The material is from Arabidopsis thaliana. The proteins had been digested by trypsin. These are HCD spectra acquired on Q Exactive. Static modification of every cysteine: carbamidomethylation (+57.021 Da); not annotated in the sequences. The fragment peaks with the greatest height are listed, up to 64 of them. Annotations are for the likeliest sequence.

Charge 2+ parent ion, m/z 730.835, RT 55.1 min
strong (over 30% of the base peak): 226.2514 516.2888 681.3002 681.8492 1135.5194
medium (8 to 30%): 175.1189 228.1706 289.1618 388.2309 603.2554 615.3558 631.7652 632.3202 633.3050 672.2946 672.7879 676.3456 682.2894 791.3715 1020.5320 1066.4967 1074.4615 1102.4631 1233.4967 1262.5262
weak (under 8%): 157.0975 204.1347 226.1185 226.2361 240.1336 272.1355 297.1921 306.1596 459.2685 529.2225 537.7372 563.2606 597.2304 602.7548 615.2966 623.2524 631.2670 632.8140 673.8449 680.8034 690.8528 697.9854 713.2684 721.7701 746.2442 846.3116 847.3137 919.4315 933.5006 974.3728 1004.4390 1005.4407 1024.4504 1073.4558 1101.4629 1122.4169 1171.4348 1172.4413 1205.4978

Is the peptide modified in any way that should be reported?
Yes, this peptide has phosphorylation on S3.

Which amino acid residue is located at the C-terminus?
The residue is arginine (R).

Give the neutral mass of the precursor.
Subtract 1.00728 from the m/z and multiply the result by 2: 1459.655 Da.

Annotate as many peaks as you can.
[(175.1189, "y1"), (306.1596, "y2"), (563.2606, "y4"), (676.3456, "y5"), (791.3715, "y6"), (919.4315, "y7"), (1066.4967, "y8"), (1233.4967, "y9"), (681.3002, "y10^2"), (228.1706, "b2"), (1135.5194, "y9-98"), (672.2946, "y10-18^2"), (672.7879, "y10-17^2"), (297.1921, "b3-98"), (681.8492, "p-98^2")]

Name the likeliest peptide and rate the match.
  VKS[Phospho]FQDLQEMR, secure

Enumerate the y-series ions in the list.
y1, y2, y4, y5, y6, y7, y8, y9 and y10.

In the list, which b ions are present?
b2.

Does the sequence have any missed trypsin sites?
1 missed, following K2.